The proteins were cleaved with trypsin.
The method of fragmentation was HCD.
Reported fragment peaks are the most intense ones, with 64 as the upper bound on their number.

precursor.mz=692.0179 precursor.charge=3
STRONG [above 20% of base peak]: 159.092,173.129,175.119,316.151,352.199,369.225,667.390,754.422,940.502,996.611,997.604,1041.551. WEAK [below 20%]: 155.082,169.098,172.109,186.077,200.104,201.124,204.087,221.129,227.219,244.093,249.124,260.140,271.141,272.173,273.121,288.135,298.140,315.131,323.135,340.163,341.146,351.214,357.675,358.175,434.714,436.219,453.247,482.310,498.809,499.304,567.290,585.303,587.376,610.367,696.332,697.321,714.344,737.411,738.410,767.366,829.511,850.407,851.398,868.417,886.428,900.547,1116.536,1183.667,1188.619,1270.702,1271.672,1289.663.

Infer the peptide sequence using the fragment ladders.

The precursor appears at m/z 692.0179 with charge 3+; its neutral mass is 2073.032 Da.

y series, read from the C-terminus, starting from water plus a proton (19.018):
y1 175.119: +156.101 = R
y2 272.173: +97.054 = P
y3 369.225: +97.052 = P
y4 482.310: +113.085 = L/I
y5 610.367: +128.057 = Q
y6 667.390: +57.023 = G
y7 754.422: +87.032 = S
y8 940.502: +186.080 = W
y9 1041.551: +101.049 = T
y10 1188.619: +147.068 = F
y11 1289.663: +101.044 = T
Mass difference, last y ion to MH+: 784.38 = a gap, not read here

Beginning at a proton (1.007), read the b ions from the N-terminus:
b2 200.104: +199.097 = a gap that may be A + Q (this step gives no order)
b3 271.141: +71.037 = A
b4 358.175: +87.034 = S
b6 585.303: +227.128 = a gap that may be A + R, or L/I + N, or Q + V (this step gives no order)
b7 714.344: +129.041 = E
b9 886.428: +172.084 = a gap that may be A + T (this step gives no order)

The complement of y 1289.663 lies 71.04 from b 714.344: A

So far the sequence reads {199.097}AS{227.128}EATFTWSGQLPPR, with masses in place of the unread parts. Leu and Ile weigh the same, so both are written L.

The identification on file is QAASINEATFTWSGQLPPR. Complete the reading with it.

QA accounts for the 199.097 gap (calc. 199.096).
IN accounts for the 227.128 gap (calc. 227.127).
Calculated mass 2073.028 Da; observed 2073.032 Da.

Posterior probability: 99%
Annotated peaks:
m/z 159.092: W immonium
m/z 172.109: a2
m/z 173.129: internal-SI-CO
m/z 175.119: y1
m/z 200.104: b2
m/z 201.124: internal-SI
m/z 221.129: internal-TF-CO
m/z 244.093: internal-NE
m/z 249.124: internal-TF
m/z 260.140: internal-TW-CO
m/z 271.141: b3
m/z 272.173: y2
m/z 273.121: internal-SGQ
m/z 288.135: internal-TW
m/z 315.131: internal-NEA
m/z 340.163: b4-H2O
m/z 341.146: b4-NH3
m/z 351.214: y3-H2O
m/z 352.199: y3-NH3
m/z 358.175: b4
m/z 369.225: y3
m/z 453.247: b5-H2O
m/z 482.310: y4
m/z 567.290: b6-H2O
m/z 585.303: b6
m/z 610.367: y5
m/z 667.390: y6
m/z 696.332: b7-H2O
m/z 697.321: b7-NH3
m/z 714.344: b7
m/z 754.422: y7
m/z 767.366: b8-H2O
m/z 868.417: b9-H2O
m/z 886.428: b9
m/z 940.502: y8
m/z 1041.551: y9
m/z 1116.536: b11-H2O
m/z 1188.619: y10
m/z 1289.663: y11